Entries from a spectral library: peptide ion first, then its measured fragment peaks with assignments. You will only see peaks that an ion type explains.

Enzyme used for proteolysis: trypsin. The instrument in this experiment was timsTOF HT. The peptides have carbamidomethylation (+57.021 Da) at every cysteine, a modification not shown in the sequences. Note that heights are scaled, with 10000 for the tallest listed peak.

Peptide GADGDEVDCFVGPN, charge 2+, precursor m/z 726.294
230.115 ... 2271 y2
270.108 ... 2087 y3-NH3
287.138 ... 10000 y3
386.201 ... 7480 y4
416.142 ... 1787 b5
423.132 ... 1710 internal DCF
533.275 ... 3391 y5
545.190 ... 2898 b6
616.257 ... 2581 a7
626.234 ... 2600 b7-H2O
644.254 ... 9458 b7
693.304 ... 2617 y6
759.281 ... 4038 b8
808.332 ... 4048 y7
907.391 ... 1884 y8
919.314 ... 2241 b9
1038.384 ... 1865 a10
1048.363 ... 918 b10-H2O
1066.389 ... 3091 b10
1147.438 ... 2000 b11-H2O
1165.446 ... 8242 b11
1222.472 ... 4734 b12
Est. probability: 0.99

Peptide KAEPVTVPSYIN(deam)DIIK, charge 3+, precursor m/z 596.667
298.178 ... 732 internal PVT
344.144 ... 792 internal IN(deam)D
373.281 ... 715 y3
426.234 ... 740 b4
488.305 ... 518 y4
507.212 ... 445 internal YIN(deam)D
525.308 ... 1429 b5
603.338 ... 5490 y5
608.339 ... 4171 b6-H2O
626.349 ... 3124 b6
691.294 ... 1262 internal PSYIN(deam)D
697.422 ... 560 a7
707.410 ... 2024 b7-H2O
716.419 ... 3316 y6
725.420 ... 5056 b7
879.482 ... 1921 y7
909.514 ... 941 b9
966.514 ... 2841 y8
1045.547 ... 1300 y9-H2O
1063.572 ... 10000 y9
Est. probability: 0.98

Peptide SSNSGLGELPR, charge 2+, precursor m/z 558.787
272.172 ... 721 y2
376.145 ... 696 b4
433.168 ... 1196 b5
571.316 ... 10000 y5
684.401 ... 1038 y6
741.425 ... 4485 y7
828.457 ... 4307 y8
925.474 ... 1107 y9-NH3
Est. probability: 0.99